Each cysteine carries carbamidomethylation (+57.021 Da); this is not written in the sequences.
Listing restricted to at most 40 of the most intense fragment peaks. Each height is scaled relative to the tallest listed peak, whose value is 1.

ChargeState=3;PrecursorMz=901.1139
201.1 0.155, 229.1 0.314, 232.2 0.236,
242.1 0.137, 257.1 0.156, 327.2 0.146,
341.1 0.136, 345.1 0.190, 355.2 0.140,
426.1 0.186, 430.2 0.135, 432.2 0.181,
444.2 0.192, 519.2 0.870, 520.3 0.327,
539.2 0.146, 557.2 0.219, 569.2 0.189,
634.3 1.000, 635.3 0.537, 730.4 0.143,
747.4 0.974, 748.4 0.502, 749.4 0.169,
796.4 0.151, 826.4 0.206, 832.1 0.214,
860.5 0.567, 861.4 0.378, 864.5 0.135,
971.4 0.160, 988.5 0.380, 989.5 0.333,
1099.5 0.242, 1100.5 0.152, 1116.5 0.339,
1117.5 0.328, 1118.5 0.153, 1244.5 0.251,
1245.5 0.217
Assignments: a2 at 201.1 | b2 at 229.1 | y2 at 232.2 | y3-18 at 327.2 | y3 at 345.1 | b4-18 at 426.1 | y4 at 432.2 | b4 at 444.2 | y5 at 519.2 | y5 isotope at 520.3 | b5-18 at 539.2 | b5 at 557.2 | y6 at 634.3 | y6 isotope at 635.3 | y7 at 747.4 | y7 isotope at 748.4 | b7-18 at 796.4 | y8 at 860.5 | y8 isotope at 861.4 | y9-17 at 971.4 | y9 at 988.5 | y10-17 at 1099.5 | y10-17 isotope at 1100.5 | y10 at 1116.5 | y11 or a11 at 1244.5
Candidate peptides:
* VESQLQETLDENAQQQLIDSSIGR [99%]
Mods: none; Elemental formula: C111H185N33O45; Theoretical neutral mass: 2700.3202 Da; Intensity explained: 76%; Source protein: ATP synthase subunit b (atpF, Q112Z4); Organism: Trichodesmium erythraeum; Neutral mass: 2700.320 Da

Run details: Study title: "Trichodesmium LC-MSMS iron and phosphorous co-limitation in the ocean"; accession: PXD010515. Taxon: Trichodesmium erythraeum IMS101. The sample: strain: IMS101. enzyme=trypsin. Acquisition instrument: Orbitrap Fusion. Fragment tolerance: 0.5 m/z.